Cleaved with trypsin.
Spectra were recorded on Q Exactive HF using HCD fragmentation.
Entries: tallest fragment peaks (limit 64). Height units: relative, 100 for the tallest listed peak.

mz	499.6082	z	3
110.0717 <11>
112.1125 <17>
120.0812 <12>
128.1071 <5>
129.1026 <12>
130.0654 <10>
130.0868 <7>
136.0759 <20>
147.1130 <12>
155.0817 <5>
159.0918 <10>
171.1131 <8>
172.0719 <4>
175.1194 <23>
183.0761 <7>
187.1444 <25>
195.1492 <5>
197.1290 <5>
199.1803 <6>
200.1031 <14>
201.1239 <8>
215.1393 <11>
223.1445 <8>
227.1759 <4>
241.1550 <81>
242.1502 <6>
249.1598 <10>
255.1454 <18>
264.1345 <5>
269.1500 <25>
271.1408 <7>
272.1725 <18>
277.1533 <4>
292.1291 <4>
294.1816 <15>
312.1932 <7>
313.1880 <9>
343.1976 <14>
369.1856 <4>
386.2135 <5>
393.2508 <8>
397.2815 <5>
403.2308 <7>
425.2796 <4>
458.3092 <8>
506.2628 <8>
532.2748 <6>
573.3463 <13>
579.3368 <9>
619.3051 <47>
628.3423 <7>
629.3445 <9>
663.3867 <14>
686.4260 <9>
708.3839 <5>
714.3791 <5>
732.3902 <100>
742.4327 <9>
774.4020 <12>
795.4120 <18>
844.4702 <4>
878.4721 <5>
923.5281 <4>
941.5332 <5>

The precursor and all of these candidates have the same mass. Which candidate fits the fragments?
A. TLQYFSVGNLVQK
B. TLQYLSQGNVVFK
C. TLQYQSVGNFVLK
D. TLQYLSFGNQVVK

B

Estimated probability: 0.99
Fragment assignments: 187.1444 a2 | 136.0759 imm Y | 294.1816 y2 | 663.3867 y6 | 343.1976 b3 | 129.1026 y1-18 | 147.1130 y1 | 120.0812 imm F | 215.1393 b2 | 313.1880 internal-NVV | 393.2508 y3 | 506.2628 b4 | 130.0868 y1-17 | 271.1408 internal-GNV | 197.1290 y3^2 | 878.4721 y8 | 277.1533 y2-17